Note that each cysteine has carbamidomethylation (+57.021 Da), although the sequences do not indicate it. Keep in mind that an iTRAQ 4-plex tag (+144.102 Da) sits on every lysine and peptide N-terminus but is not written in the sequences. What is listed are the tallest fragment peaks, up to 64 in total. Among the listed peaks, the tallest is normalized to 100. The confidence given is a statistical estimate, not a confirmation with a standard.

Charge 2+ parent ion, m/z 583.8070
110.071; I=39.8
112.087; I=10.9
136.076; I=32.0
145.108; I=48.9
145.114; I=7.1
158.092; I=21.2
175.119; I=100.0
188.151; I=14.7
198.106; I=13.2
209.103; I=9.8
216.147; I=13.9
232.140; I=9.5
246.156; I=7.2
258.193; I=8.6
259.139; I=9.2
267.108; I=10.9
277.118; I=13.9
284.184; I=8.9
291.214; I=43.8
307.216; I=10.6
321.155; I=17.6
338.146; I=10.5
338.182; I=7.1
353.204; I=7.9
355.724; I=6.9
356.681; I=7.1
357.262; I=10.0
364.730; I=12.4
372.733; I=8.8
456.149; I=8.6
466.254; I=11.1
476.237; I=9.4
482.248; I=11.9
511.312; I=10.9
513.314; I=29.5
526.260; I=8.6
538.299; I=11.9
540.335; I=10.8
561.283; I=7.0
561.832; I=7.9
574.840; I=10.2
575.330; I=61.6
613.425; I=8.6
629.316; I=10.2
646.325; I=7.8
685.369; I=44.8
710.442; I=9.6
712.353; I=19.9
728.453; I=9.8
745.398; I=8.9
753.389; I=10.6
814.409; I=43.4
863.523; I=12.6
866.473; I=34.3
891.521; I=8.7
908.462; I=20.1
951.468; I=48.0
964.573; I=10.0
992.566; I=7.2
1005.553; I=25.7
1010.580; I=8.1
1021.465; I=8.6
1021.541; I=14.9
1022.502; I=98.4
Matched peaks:
- y1 +R, 175.119
- y2 +Y, 338.182
- y4 +TV, 538.299
- y5 +F, 685.369
- y6 +E, 814.409
- y7 +H, 951.468
- y7 2+, 476.237
- b1 +A, 216.147
- b2 +H, 353.204
- b3 +E, 482.248
- b4 +F, 629.316
- y1-NH3, 158.092
- y2-NH3, 321.155
- b5-H2O, 712.353
- b5-H2O 2+, 356.681
- a1, 188.151
- Imm-H, 110.071
- Imm-R-NH3, 112.087
- Imm-Y, 136.076
- tag ion, 145.108
Peptide call: AHEFTVYR
ID confidence: 0.99
Mods: only the fixed ones; Formula: C51[13C]3H79N14[15N]O14; Calculated mass: 1165.6002 Da; Precursor error: -0.6 ppm; Intensity explained: 44%; Bonds covered: 6 of 7; Protein: BOS complex subunit NCLN (Ncln, Q8VCM8); Species: Mus musculus; Cleavage: one end was not made by the enzyme; Order not fixed by the main ion series: T5-V6

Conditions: Origin (species): Mus musculus. Sample details: material: sperm; itraq mix: Cmtm4 knockout and wild type. The digestion used trypsin. Mass spectrometer: Q Exactive.